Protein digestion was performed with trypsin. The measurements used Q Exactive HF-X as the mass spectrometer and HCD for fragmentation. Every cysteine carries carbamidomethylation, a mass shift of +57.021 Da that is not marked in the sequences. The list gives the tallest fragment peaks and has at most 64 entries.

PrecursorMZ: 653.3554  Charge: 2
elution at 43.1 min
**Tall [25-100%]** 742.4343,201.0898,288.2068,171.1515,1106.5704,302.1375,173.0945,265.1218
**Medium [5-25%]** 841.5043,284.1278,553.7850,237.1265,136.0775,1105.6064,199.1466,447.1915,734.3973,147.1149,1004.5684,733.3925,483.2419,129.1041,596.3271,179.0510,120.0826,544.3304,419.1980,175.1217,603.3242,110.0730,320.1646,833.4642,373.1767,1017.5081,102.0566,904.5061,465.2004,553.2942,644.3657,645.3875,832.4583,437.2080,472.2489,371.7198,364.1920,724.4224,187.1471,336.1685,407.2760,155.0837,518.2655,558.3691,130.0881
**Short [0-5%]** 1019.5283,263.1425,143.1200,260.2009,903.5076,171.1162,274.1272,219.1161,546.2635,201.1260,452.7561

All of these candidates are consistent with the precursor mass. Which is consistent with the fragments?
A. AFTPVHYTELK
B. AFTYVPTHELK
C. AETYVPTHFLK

AETYVPTHFLK (C).

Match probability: 99%
Identified fragments:
Imm-E 102.0566
Imm-H 110.0730
Imm-F 120.0826
y1-18 129.1041
y1-17 130.0881
Imm-Y 136.0775
y1 147.1149
a2 173.0945
b2 201.0898
internal-TY-28 237.1265
y2 260.2009
internal-YV 263.1425
internal-TY 265.1218
b3-18 284.1278
b3 302.1375
internal-PTH 336.1685
internal-TYV 364.1920
y6(2+) 371.7198
y3 407.2760
a4 437.2080
b4-18 447.1915
b4 465.2004
internal-PTHF 483.2419
y4 544.3304
b5-18 546.2635
internal-PTHFL 596.3271
y5 645.3875
y6-18 724.4224
y6 742.4343
y7 841.5043
y8 1004.5684
y9 1105.6064